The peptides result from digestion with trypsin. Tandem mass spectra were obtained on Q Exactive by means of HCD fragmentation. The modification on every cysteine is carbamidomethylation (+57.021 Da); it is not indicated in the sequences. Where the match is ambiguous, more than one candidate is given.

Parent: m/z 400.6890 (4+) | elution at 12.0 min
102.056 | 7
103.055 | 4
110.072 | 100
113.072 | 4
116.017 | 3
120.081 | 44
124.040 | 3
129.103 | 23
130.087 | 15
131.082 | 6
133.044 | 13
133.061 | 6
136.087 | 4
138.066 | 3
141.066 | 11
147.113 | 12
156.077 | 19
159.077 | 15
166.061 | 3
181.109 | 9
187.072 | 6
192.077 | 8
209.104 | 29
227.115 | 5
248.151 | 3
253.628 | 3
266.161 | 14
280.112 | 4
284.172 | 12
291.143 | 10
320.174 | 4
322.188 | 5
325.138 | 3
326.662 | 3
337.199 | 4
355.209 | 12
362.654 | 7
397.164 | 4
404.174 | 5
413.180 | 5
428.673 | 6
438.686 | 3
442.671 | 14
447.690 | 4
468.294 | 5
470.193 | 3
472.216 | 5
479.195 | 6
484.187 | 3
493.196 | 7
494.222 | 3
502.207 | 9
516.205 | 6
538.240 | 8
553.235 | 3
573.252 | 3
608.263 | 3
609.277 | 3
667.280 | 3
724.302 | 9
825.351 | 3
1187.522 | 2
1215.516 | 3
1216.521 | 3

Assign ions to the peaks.
147.113 -> y1, 284.172 -> y2, 355.209 -> y3, 468.294 -> y4, 159.077 -> b2, 825.351 -> b7, 413.180 -> b7^2+, 493.196 -> b8^2+, 129.103 -> y1-H2O, 130.087 -> y1-NH3, 266.161 -> y2-H2O, 337.199 -> y3-H2O, 141.066 -> b2-H2O, 404.174 -> b7-H2O^2+, 484.187 -> b8-H2O^2+, 131.082 -> a2, 181.109 -> int(AH-CO), 187.072 -> int(GE), 209.104 -> int(AH), 322.188 -> int(LAH), 472.216 -> int(GEER), 538.240 -> int(ERHD), 102.056 -> Imm-E, 110.072 -> Imm-H, 120.081 -> Imm-F, 133.044 -> Imm-C(cam)

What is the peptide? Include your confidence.
TGEERHDCFLAHK, probability 0.99

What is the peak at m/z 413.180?
For m/z 413.180, the assignment is b7^2+: the first 7 residues (TGEERHD), charge 2+.

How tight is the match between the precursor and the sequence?
Theoretical m/z 400.6888; mass error +0.6 ppm.